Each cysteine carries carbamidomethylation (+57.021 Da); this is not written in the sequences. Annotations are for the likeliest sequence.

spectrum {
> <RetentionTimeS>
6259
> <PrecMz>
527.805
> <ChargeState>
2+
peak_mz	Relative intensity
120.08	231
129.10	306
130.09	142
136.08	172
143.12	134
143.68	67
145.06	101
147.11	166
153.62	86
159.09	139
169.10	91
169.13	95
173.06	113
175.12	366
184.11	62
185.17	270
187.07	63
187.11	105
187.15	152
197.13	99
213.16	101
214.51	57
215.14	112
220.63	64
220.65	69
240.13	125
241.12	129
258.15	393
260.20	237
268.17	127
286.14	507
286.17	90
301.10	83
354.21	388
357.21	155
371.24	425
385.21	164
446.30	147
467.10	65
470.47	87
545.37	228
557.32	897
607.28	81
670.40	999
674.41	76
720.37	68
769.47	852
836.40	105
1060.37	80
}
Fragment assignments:
670.40	y5
557.32	y4
769.47	y6
286.14	b3
371.24	y3
258.15	a3
354.21	y3-NH3
175.12	y1
185.17	int IV-CO
385.21	b4
357.21	a4
159.09	imm. W
173.06	b2
213.16	int IV
145.06	a2
197.13	int PV
169.13	int PV-CO
Interpretation: N[+0.9840]GIVLWPVR, 98%
Modifications: deamidation on N1
Chemical formula: C50H79N13O12
Monoisotopic mass: 1053.5971 Da
Bond coverage: 6 of 8
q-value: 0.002
Observed mass: 1053.595 Da
Stretches of unproven order: N1-G2, P7-V8

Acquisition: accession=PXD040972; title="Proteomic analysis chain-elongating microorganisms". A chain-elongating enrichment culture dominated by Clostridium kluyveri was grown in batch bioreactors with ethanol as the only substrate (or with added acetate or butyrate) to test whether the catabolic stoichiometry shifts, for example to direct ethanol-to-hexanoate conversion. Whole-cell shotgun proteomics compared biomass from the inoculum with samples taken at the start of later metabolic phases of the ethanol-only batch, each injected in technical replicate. Recorded for this sample: organism: Clostridium kluyveri-dominated enrichment culture; material: cell pellet; medium: mineral medium. Digest: trypsin. The mass spectrometer used was Q Exactive, with HCD as the fragmentation method.